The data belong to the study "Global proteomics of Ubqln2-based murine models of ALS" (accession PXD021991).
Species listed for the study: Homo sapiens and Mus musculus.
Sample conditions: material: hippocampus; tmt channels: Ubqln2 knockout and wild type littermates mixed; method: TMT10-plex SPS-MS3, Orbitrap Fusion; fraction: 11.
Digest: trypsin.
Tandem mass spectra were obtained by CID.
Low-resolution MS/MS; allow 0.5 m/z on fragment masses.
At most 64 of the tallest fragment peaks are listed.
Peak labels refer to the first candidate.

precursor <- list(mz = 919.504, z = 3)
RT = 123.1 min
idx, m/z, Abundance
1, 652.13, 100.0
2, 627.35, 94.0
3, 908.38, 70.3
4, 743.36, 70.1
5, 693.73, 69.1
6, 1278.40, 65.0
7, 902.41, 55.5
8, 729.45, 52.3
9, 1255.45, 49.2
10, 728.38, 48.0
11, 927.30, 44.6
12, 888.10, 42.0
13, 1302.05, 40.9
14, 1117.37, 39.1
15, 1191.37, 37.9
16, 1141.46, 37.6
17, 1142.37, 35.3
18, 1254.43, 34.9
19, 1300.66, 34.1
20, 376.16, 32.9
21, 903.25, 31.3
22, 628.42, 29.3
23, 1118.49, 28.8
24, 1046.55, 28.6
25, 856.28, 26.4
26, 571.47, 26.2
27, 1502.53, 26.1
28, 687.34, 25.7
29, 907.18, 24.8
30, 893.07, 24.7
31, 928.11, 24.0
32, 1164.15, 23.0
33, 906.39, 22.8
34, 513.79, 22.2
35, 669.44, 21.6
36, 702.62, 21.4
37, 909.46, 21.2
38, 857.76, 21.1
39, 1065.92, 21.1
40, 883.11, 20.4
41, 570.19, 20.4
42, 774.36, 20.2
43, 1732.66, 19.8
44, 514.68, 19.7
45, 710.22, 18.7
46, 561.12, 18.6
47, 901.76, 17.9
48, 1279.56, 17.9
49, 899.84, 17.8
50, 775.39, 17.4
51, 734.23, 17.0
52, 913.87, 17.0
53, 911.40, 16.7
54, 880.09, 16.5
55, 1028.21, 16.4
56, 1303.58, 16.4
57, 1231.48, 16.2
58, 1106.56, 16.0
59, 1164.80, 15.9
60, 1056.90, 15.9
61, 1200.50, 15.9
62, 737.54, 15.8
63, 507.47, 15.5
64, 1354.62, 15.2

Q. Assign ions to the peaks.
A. y1 376.16; y8++ 513.79; y3 570.19; y4 627.35; y4 M+1 628.42; b12++ 652.13; b5 687.34; b13++ 702.62; y5-H2O 710.22; y5 728.38; b6 774.36; y6 856.28; y16++ 899.84; b7 902.41; b7 M+1 903.25; b17-H2O++ 906.39; y7 927.30; b9 1046.55; b20++ 1065.92; b10 1117.37; b10 M+1 1118.49; y9 1141.46; y22++ 1164.15; b23++ 1191.37; b11 1231.48; y10 1254.43; b14 1502.53

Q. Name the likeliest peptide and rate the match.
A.
1. (tmt)-SLGSLSQGSANATVLDVAQTGGHK(tmt) - 99%

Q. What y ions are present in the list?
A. y1, y3, y4, y5, y6, y7, y8, y9, y10, y16 and y22.

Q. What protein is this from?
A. Rap guanine nucleotide exchange factor 2 (Rapgef2, Q8CHG7, Mus musculus), residues 930 to 953.

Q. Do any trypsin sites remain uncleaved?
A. None were missed.